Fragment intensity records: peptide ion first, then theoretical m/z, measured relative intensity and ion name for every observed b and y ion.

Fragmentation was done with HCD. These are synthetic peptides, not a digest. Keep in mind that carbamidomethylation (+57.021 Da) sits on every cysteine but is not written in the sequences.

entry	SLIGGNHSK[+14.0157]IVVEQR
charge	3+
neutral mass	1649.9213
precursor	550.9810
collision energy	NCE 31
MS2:
175.119=2 y1
201.123=18 b2
303.178=9 y2
314.207=1 b3
432.220=2 y3
486.795=2 y8++
531.289=4 y4
555.325=3 y9++
612.346=2 y10++
630.357=4 y5
640.857=10 y11++
669.368=100 y12++
725.910=97 y13++
743.441=3 y6
782.452=1 y14++
885.552=2 y7
972.584=3 y8
$$$$

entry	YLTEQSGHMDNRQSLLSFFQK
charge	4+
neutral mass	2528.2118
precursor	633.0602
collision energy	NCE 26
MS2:
147.113=4 y1
275.171=1 y2
277.155=16 b2
422.240=3 y3
627.354=3 y10++
632.312=1 y16+++
656.340=1 y5
674.999=6 y17+++
684.375=12 y11++
718.013=8 y18+++
741.889=1 y12++
751.695=100 y19+++
752.357=81 b19+++
769.424=1 y6
789.390=19 y20+++
807.409=4 y13++
875.938=1 y14++
904.449=4 y15++
916.416=1 b8
947.965=4 y16++
1011.994=1 y17++
$$$$

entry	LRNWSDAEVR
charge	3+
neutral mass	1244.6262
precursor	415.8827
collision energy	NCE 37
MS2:
175.119=55 y1
270.192=22 b2
274.187=100 y2
285.661=1 b4++
329.177=1 b5++
384.235=36 b3
403.230=31 y3
474.267=65 y4
566.778=2 y9++
570.315=13 b4
589.294=58 y5
657.347=4 b5
676.326=14 y6
772.374=15 b6
$$$$

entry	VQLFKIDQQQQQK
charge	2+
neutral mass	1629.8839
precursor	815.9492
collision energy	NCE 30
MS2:
147.113=9 y1
228.134=100 b2
275.171=15 y2
341.218=64 b3
403.230=12 y3
488.287=18 b4
531.289=12 y4
572.309=12 y9++
645.844=30 y10++
659.347=12 y5
678.867=6 b11++
702.386=52 y11++
729.466=24 b6
766.415=21 y12++
787.406=30 y6
844.493=18 b7
902.433=58 y7
972.551=9 b8
1015.517=67 y8
1100.610=12 b9
1143.612=48 y9
1228.668=9 b10
1290.680=42 y10
1356.727=6 b11
1403.764=30 y11
$$$$

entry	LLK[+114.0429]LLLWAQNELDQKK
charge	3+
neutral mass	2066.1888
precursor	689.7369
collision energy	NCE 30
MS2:
147.113=12 y1
227.175=30 b2
403.266=12 y3
469.313=51 b3
501.764=10 y8++
518.293=11 y4
537.283=22 y9++
582.397=18 b4
630.323=29 y10++
686.865=23 y11++
695.481=20 b5
743.407=34 y12++
760.420=11 y6
799.949=85 y13++
808.565=29 b6
874.463=41 y7
921.018=100 y14++
977.560=26 y15++
1002.521=17 y8
1073.559=31 y9
1259.638=11 y10
$$$$

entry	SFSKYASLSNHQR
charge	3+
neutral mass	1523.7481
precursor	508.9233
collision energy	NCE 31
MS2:
175.119=22 y1
220.622=15 y3++
235.108=52 b2
277.643=7 y4++
303.178=29 y2
321.159=26 y5++
322.140=13 b3
377.701=11 y6++
421.217=22 y7++
440.236=33 y3
450.235=15 b4
456.736=27 y8++
538.268=71 y9++
554.279=42 y4
602.315=40 y10++
611.796=4 b11++
613.298=9 b5
641.311=94 y5
645.831=100 y11++
684.335=11 b6
719.365=6 y12++
754.395=25 y6
771.367=25 b7
841.427=39 y7
884.451=6 b8
912.465=42 y8
971.483=4 b9
1075.528=31 y9
$$$$

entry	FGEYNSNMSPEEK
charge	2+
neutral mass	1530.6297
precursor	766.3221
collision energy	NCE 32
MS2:
147.113=11 y1
205.097=50 b2
276.155=24 y2
334.140=47 b3
405.198=6 y3
497.203=5 b4
502.251=100 y4
589.283=48 y5
611.246=3 b5
698.278=2 b6
720.323=20 y6
834.366=20 y7
921.398=37 y8
943.361=1 b8
1030.393=1 b9
1035.441=37 y9
1198.505=19 y10
1327.547=3 y11
1384.568=7 y12
$$$$